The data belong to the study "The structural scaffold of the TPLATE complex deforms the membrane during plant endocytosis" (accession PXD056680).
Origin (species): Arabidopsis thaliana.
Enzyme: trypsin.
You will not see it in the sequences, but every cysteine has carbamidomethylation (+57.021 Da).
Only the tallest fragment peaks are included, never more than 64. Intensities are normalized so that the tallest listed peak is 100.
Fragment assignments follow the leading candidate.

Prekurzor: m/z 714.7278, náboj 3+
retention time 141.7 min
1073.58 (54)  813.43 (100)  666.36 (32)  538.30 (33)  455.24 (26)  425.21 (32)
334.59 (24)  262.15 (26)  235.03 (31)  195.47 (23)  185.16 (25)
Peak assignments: {"262.15": "y2 +SR", "425.21": "y3 +Y", "538.30": "y4 +L", "666.36": "y5 +Q", "813.43": "y6 +F", "1073.58": "y8 +FL", "455.24": "y7-NH3^2", "185.16": "a2"}
Shortlist:
#1 IVTESPLVVMFLFQLYSR: strong, 90%
Chemical formula: C102H160N22O26S
Precursor error: +1.0 ppm
Intensity explained: 81%
Bond coverage: 6 of 17
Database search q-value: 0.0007
Residues the ladder does not order: I1-M10, F11-L12, S17-R18